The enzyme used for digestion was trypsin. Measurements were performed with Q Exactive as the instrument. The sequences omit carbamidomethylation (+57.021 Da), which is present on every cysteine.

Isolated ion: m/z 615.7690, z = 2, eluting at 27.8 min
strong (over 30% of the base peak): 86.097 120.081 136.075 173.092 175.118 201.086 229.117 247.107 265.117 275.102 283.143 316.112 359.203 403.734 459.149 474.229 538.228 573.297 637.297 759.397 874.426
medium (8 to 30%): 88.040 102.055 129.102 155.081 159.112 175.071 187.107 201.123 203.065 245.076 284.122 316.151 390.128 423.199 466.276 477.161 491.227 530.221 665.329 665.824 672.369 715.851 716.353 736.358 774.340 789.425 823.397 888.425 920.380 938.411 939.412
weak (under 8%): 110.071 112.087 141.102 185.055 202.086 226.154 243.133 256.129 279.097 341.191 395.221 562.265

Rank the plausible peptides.
EYDSVVDTM(ox)R (prob. 99%)

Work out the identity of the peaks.
88.040 -> immonium D, 102.055 -> a1, 112.087 -> immonium R-NH3, 136.075 -> immonium Y, 175.118 -> y1, 265.117 -> a2, 275.102 -> b2-H2O, 316.151 -> internal VDT, 359.203 -> y3-CH4SO, 390.128 -> b3-H2O, 423.199 -> y3, 474.229 -> y4-CH4SO, 477.161 -> b4-H2O, 538.228 -> y4, 573.297 -> y5-CH4SO, 637.297 -> y5, 672.369 -> y6-CH4SO, 736.358 -> y6, 759.397 -> y7-CH4SO, 823.397 -> y7, 874.426 -> y8-CH4SO

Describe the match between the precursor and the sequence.
The m/z should be 615.7690 in theory, so the error is 0.0 ppm.

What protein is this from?
Sulfate adenylyltransferase (PANT1444_LOCUS11596, A0A7S0HQS1), residues 92 to 101.